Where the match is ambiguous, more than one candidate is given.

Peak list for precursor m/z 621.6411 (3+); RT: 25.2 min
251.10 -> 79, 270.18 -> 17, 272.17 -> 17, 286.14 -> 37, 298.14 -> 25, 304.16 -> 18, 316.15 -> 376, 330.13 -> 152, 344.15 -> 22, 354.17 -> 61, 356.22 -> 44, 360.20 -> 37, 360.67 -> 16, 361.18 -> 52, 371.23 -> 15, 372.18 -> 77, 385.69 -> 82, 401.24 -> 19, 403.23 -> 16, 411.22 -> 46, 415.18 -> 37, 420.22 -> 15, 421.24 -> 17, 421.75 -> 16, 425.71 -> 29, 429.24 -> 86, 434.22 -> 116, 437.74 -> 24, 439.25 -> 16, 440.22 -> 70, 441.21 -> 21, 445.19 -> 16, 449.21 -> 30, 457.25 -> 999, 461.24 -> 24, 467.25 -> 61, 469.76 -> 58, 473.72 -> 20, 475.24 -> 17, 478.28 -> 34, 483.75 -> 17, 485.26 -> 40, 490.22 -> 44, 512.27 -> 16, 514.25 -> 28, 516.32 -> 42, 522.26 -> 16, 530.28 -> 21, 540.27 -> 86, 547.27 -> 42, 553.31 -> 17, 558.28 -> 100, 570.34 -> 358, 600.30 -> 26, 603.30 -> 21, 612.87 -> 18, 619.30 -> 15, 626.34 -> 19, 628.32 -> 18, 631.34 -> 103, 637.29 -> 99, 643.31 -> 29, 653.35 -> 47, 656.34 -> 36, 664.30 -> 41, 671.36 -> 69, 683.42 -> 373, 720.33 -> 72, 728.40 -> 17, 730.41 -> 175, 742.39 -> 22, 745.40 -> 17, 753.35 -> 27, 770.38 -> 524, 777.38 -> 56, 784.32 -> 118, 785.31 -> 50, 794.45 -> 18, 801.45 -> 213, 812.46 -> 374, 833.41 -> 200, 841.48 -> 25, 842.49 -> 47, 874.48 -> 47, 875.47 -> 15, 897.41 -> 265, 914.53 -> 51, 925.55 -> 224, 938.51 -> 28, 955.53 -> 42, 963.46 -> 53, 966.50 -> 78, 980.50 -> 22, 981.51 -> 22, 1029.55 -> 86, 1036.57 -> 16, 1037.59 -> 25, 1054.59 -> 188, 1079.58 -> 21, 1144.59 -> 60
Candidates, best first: {"AAIRDENPVLM[Oxidation]FEGER": "50%", "AAIRDENPVIM[Oxidation]FEGER": "50%"}
The I/L forms fit the peaks equally well.
Observed mass: 1861.901 Da
Annotation for the first candidate: 770.38 b7, 897.41 y7, 833.41 y7-CH4SO, 784.32 y6, 434.22 b8^2, 637.29 y5, 385.69 b7^2, 966.50 b9, 720.33 y6-CH4SO, 361.18 y3, 490.22 y4, 547.27 y9^2, 656.34 b6, 449.21 y7^2, 425.71 b8-NH3^2, 938.51 a9, 753.35 b7-NH3, 742.39 a7, 1079.58 b10, 304.16 y2, 475.24 b9-NH3^2, 483.75 b9^2

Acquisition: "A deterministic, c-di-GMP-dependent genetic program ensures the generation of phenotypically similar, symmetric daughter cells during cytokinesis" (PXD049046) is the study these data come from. The sample was sourced from Myxococcus xanthus. Sample conditions: material: cells; treatment: biotin 100 µM and cephalexin 35 µg/ml; time: 4 h; medium: 1% CTT liquid medium; extract: streptavidin enrichment of biotinylated proteins, on-bead tryptic digest. The peptides come from proteins digested with trypsin. The measurements used Orbitrap Exploris 480 as the mass spectrometer and HCD for fragmentation.